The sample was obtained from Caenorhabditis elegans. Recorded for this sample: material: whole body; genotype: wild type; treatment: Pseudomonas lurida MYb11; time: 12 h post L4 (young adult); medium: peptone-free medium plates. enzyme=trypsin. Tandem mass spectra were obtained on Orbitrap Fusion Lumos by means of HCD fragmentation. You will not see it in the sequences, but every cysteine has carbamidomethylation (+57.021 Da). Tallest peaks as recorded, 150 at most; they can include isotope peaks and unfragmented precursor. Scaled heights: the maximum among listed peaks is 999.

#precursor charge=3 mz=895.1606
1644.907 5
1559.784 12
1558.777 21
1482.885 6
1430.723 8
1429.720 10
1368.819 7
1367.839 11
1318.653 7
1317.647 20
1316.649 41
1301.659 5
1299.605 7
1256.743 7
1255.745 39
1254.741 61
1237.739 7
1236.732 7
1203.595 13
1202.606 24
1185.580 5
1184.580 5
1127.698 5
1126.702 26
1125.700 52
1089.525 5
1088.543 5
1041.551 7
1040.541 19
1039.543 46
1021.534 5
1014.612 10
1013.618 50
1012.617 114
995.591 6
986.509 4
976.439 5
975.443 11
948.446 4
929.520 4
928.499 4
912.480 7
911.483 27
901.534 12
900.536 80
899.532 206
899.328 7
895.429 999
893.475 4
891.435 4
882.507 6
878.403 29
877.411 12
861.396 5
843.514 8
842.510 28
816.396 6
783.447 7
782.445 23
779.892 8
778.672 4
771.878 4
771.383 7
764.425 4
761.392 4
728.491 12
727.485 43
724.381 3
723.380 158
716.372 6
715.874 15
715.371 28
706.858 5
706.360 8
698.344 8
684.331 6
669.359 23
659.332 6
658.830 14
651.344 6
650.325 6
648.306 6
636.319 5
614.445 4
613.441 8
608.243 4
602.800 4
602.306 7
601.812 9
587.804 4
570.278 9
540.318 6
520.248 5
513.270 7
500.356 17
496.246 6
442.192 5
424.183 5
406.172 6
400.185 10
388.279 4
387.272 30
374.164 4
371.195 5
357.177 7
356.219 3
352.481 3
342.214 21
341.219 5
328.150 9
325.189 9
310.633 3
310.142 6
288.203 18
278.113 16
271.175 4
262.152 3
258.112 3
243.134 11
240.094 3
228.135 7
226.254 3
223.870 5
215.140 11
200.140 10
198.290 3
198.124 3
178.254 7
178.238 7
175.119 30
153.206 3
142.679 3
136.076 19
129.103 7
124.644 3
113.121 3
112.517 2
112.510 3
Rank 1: KVNPTELEQYNIEILGDNLIVIR
Conf.: firm, 99%
Calculated mass: 2682.4592 Da | Bond coverage: 19 of 22 | Observed mass: 2682.460 Da | Residues the ladder does not order: K1-N3, P4-T5
Peaks accounted for:
ion	m/z
Imm-Y	136.076
y1	175.119
int(NI-CO)	200.140
int(EL-CO)	215.140
int(NI)	228.135
int(EL)	243.134
y2-NH3	271.175
int(YN)	278.113
y2	288.203
int(PTE-H2O)	310.142
b3-NH3	325.189
int(PTE)	328.150
int(NLI)	341.219
b3	342.214
int(IEI)	356.219
int(NIE)	357.177
int(LEQ)	371.195
y3	387.272
y3+i	388.279
int(LGDN)	400.185
int(QYN)	406.172
int(NPTE)	442.192
y4	500.356
b5	540.318
int(PTELE)	570.278
b10²⁺	601.812
y5	613.441
y5+i	614.445
b6-H2O	651.344
b11²⁺	658.830
b11²⁺+i	659.332
b6	669.359
b12-H2O²⁺	706.360
b12-H2O²⁺+i	706.858
b12²⁺	715.371
b12²⁺+i	715.874
b12²⁺+2i	716.372
y6	727.485
y6+i	728.491
b7-H2O	764.425
b13-NH3²⁺	771.383
b13-NH3²⁺+i	771.878
b13²⁺	779.892
b7	782.445
b7+i	783.447
y7	842.510
y7+i	843.514
y8-NH3	882.507
b8-H2O	893.475
y8	899.532
y8+i	900.536
y8+2i	901.534
b8	911.483
b8+i	912.480
y9-NH3	995.591
y9	1012.617
y9+i	1013.618
y9+2i	1014.612
b9-H2O	1021.534
b9	1039.543
b9+i	1040.541
b9+2i	1041.551
y10	1125.700
y10+i	1126.702
y10+2i	1127.698
b10	1202.606
y11-H2O	1236.732
y11-H2O+i	1237.739
y11	1254.741
y11+i	1255.745
y11+2i	1256.743
b11	1316.649
b11+i	1317.647
b11+2i	1318.653
y12	1367.839
b13	1558.777
b13+i	1559.784